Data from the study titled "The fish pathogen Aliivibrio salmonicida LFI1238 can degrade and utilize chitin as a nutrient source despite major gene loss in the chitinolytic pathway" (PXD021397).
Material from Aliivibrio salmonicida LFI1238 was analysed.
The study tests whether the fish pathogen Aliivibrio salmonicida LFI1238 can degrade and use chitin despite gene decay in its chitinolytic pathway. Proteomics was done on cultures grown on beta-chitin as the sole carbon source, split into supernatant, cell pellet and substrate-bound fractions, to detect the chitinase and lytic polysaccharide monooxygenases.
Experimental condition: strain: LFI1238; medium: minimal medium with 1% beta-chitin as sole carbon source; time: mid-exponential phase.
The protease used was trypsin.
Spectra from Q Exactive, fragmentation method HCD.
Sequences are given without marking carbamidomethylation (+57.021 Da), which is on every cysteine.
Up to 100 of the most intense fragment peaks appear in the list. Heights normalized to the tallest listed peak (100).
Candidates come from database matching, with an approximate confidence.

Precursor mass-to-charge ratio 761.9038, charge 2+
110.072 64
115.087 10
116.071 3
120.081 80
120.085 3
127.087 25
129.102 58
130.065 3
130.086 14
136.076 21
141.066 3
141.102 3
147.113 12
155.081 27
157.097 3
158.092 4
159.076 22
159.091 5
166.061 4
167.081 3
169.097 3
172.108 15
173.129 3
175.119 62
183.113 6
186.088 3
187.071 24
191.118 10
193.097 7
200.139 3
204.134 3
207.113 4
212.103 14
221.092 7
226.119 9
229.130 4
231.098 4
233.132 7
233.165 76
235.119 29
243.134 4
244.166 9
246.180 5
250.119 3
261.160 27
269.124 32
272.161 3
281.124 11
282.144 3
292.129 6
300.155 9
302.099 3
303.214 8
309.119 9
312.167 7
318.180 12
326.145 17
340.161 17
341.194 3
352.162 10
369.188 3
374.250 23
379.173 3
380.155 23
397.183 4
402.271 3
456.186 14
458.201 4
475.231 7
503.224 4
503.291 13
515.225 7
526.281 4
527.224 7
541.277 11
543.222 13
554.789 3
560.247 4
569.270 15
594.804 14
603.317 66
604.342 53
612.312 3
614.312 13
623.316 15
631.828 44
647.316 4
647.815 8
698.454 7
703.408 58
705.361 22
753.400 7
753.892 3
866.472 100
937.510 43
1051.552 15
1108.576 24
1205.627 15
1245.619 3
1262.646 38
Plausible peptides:
* IFGPGNAYVTEAKR: confident
Molecular formula: C69H107N19O20
Calculated monoisotopic mass: 1521.7940 Da
Precursor mass error: -0.6 ppm
Matched intensity: 63%
Backbone bonds with an ion: 13 of 13
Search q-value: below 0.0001
Protein's organism: Aliivibrio salmonicida
Residues whose order the peaks leave open: none
Fragment matches:
120.081	immonium F
127.087	GP-CO internal
136.076	immonium Y
155.081	GP internal
158.092	y1-NH3
175.119	y1
186.088	NA internal
200.139	AK internal
212.103	GPG internal
231.098	TE internal
233.165	a2
261.160	b2
269.124	PGN internal
303.214	y2
318.180	b3
326.145	GPGN internal
340.161	PGNA internal
374.250	y3
503.224	PGNAY internal
503.291	y4
526.281	y9^2+
554.789	y10^2+
569.270	b6-NH3
594.804	y11-NH3^2+
603.317	y11^2+
604.342	y5
623.316	y12-NH3^2+
631.828	y12^2+
703.408	y6
705.361	y13^2+
866.472	y7
937.510	y8
1051.552	y9
1108.576	y10
1205.627	y11
1245.619	y12-NH3
1262.646	y12